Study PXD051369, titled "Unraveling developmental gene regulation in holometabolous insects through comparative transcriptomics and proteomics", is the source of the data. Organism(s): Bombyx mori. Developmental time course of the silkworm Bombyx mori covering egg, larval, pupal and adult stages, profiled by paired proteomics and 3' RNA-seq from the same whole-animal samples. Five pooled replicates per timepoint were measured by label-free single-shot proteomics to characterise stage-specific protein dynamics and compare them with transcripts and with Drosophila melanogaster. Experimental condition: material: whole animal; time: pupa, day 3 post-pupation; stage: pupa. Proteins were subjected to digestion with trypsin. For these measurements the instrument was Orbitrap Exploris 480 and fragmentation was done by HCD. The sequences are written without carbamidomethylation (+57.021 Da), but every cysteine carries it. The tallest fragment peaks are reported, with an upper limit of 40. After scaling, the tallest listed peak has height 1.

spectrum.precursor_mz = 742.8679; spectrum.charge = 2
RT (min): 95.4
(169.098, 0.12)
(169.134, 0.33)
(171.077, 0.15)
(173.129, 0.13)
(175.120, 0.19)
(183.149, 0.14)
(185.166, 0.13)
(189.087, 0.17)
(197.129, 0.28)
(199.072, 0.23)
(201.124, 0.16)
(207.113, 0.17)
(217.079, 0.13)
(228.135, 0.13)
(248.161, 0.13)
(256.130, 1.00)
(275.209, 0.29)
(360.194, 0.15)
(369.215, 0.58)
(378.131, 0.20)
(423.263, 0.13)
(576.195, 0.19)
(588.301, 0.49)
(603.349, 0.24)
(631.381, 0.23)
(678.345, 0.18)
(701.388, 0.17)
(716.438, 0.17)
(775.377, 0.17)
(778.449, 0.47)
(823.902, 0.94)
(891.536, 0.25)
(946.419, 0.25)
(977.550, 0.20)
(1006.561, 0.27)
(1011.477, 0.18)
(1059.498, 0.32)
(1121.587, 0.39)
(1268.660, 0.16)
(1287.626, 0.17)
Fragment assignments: 189.087 [a2], 199.072 [b2-H2O], 217.079 [b2], 275.209 [y2], 378.131 [FDD internal], 576.195 [b5-H2O], 631.381 [y5], 678.345 [y11 2+], 778.449 [y6], 891.536 [y7], 1006.561 [y8], 1121.587 [y9], 1268.660 [y10]
First choice: ESFDDLFNEIKK (very strong)
Formula: C67H101N15O23; Calculated mass: 1483.7195 Da; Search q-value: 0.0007